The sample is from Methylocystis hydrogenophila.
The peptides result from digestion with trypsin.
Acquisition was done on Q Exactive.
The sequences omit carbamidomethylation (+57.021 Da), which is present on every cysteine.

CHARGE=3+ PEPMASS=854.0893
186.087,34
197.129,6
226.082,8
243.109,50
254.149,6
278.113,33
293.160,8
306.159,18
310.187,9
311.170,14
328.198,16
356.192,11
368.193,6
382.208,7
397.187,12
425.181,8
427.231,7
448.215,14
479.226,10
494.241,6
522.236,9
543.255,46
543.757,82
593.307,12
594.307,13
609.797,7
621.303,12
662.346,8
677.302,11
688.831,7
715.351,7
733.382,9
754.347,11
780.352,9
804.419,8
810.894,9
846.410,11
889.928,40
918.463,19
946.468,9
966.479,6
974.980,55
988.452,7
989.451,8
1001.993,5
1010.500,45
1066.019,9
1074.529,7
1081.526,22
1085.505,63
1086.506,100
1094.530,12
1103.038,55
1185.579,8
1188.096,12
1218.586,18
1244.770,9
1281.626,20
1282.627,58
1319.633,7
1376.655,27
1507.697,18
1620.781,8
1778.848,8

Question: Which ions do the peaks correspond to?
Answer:
y(4)	448.215
y(6)	662.346
y(7)	733.382
y(8)	804.419
y(9)	918.463
y(10)	1081.526
y(11)	1218.586
y(11)++	609.797
y(12)	1319.633
y(13)	1376.655
y(13)++	688.831
y(14)	1507.697
y(14)++	754.347
y(15)	1620.781
y(15)++	810.894
y(16)++	846.410
y(17)	1778.848
y(17)++	889.928
y(18)++	946.468
y(19)++	974.980
y(20)++	1010.500
y(21)++	1074.529
y(22)++	1103.038
y(24)++	1188.096
b(2)	186.087
b(3)	243.109
b(4)	356.192
y(20)-NH3++	1001.993
y(21)-NH3++	1066.019
y(22)-NH3++	1094.530
b(3)-NH3	226.082
a(4)	328.198

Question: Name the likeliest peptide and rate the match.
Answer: GQGIGQAGISALMGTHYNAATISADR
How sure: 99%
Other candidates: none
Probable co-eluting peptide: GGYFPVPPVDAGQDMR (2+, m/z 853.40): b(3) 278.113, y(2) 306.159, b(4) 425.181, b(5) 522.236, b(6) 621.303, y(6) 677.302, y(9) 988.452, y(10) 1085.505, y(12) 1281.626